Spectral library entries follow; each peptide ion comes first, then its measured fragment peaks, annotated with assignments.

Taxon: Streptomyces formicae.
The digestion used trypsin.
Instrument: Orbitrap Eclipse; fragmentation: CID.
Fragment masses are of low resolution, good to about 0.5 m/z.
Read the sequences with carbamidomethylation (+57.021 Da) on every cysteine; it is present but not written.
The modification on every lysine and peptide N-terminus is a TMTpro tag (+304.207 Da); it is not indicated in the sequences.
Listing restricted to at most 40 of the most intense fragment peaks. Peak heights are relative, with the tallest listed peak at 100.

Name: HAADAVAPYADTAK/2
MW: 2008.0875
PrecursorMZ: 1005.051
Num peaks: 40
442.29 11 b1
451.38 11 y1
513.31 12 b2
522.37 4 y2
584.36 9 b3
623.41 25 y3
699.39 42 b4
738.42 7 y4
770.36 21 b5
809.52 8 y5
841.47 8 a6
869.55 49 b6
870.43 8 b6 13C
939.46 4
940.56 79 b7
941.53 8 b7 13C
987.01 4
1069.58 100 y7
1070.57 13 y7 13C
1140.59 58 y8
1141.54 9 y8 13C
1200.55 4 b9
1239.72 18 y9
1271.57 4 b10
1310.73 47 y10
1311.65 10 y10 13C
1386.76 34 b11
1387.63 4 b11 13C
1425.78 11 y11
1496.79 14 y12
1497.78 4 y12 13C
1558.77 10 b13
1567.82 20 y13
1848.98 6
1849.93 7
1851.03 5
1851.99 10
1852.92 13
1853.94 16
1854.92 12
Reliability: 0.99

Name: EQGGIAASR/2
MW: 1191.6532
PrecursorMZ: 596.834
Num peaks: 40
245.07 4 y2-NH3
316.16 4
381.22 4
387.15 3 y4-NH3
395.13 11
404.18 5 y4
430.74 8
434.26 31 b1
561.59 4
561.89 5
562.33 13 b2
574.31 4 y6
575.83 6
578.80 4
579.29 7
581.83 4
587.89 55 p-H2O++
588.37 15
619.32 4 b3
631.44 11 y7
676.35 10 b4
759.41 34 y8
760.17 4
789.47 23 b5
860.46 22 b6
888.41 4
931.53 23 b7
963.51 17
1018.54 18 b8
1031.54 22
1032.52 63
1033.52 28
1034.53 33
1035.54 100
1036.51 59
1037.00 3
1037.55 65
1038.55 44
1061.62 3
1063.58 5
Reliability: 0.99